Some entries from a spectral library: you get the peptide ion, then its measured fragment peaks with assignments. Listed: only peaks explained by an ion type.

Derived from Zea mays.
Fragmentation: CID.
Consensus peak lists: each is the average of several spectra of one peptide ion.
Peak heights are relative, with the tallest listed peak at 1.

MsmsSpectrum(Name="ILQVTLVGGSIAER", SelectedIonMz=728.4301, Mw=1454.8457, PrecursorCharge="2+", mz=[341.213,355.227,454.294,537.331,555.342,575.306,606.330,615.337,632.327,650.415,668.424,689.347,767.491,788.415,901.498,1002.545,1101.613,1229.667], intensity=[0.04,0.31,0.09,0.14,0.15,0.06,0.12,0.07,0.21,0.14,0.15,1.00,0.08,0.76,0.42,0.66,0.30,0.08], annotation=["internal-LQV","b3","b4","b5-H2O","b5","y5","y12-H2O++","y12++","y6","b6-H2O","b6","y7","b7","y8","y9","y10","y11","y12"])
P(correct): 0.99

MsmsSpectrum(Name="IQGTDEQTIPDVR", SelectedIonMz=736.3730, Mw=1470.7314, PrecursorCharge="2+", mz=[242.145,274.183,382.204,389.210,469.233,486.259,515.237,599.342,616.283,644.284,670.813,679.823,700.389,727.856,728.347,755.318,772.342,811.410,828.445,845.385,855.374,856.364,873.385,957.484,968.456,986.465,1072.515,1173.563,1198.552,1212.567,1230.583], intensity=[0.07,0.15,0.05,0.04,0.03,1.00,0.10,0.21,0.04,0.08,0.10,0.21,0.36,0.13,0.12,0.05,0.10,0.09,0.26,0.03,0.12,0.09,0.15,0.16,0.17,0.21,0.15,0.05,0.04,0.05,0.38], annotation=["b2","y2","b4-H2O","y3","y4-NH3","y4","b5","y5","a6","b6","y12-H2O++","y12++","y6","p-NH3++","p-NH3++ isotope","b7-NH3","b7","y7-NH3","y7","a8","b8-H2O","b8-NH3","b8","y8","b9-H2O","b9","y9","y10","b11","y11-H2O","y11"])
P(correct): 0.99

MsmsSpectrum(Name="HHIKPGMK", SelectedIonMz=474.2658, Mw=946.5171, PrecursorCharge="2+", mz=[275.119,370.190,388.198,414.205,432.217,516.292,560.310,673.390], intensity=[0.32,0.12,0.14,0.28,1.00,0.12,0.57,0.43], annotation=["b2","b3-H2O","b3","y4-H2O","y4","b4","y5","y6"])
P(correct): 0.99